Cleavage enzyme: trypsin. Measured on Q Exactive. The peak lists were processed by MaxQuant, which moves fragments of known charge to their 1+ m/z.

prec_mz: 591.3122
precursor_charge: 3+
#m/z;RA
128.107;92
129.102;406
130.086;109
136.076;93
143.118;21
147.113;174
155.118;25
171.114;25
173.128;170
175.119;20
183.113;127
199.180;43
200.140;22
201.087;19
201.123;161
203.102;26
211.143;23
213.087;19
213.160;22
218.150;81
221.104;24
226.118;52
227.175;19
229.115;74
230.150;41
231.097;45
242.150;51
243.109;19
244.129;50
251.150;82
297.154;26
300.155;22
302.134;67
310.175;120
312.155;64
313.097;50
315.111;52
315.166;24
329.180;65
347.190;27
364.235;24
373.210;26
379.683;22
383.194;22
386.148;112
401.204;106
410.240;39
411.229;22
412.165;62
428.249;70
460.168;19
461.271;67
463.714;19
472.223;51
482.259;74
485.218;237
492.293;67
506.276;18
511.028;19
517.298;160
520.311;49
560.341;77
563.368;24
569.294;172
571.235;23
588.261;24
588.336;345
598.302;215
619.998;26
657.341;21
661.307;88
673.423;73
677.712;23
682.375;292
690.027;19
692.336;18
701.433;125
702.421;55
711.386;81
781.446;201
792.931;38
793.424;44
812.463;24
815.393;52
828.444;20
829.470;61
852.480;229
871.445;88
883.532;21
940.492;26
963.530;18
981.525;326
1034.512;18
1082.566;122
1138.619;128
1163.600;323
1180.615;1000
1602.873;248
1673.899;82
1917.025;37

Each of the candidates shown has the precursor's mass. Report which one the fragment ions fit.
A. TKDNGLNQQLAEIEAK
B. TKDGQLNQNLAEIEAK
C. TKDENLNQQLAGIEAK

C fits best. Number of matched b and y ions: 5 for A, 4 for B and 10 for C.

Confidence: almost certain, 99%
Interpreted peaks:
y1: 147.113
y2: 218.150
y3: 347.190
y5: 517.298
y6: 588.336
y8: 829.470
b2: 230.150
b5: 588.261
b7: 815.393
b8²⁺: 472.223
y1-H2O: 129.102
y1-NH3: 130.086
y2-H2O: 200.140
y2-NH3: 201.123
y3-H2O: 329.180
y8-NH3: 812.463
b5-NH3: 571.235
b8-NH3²⁺: 463.714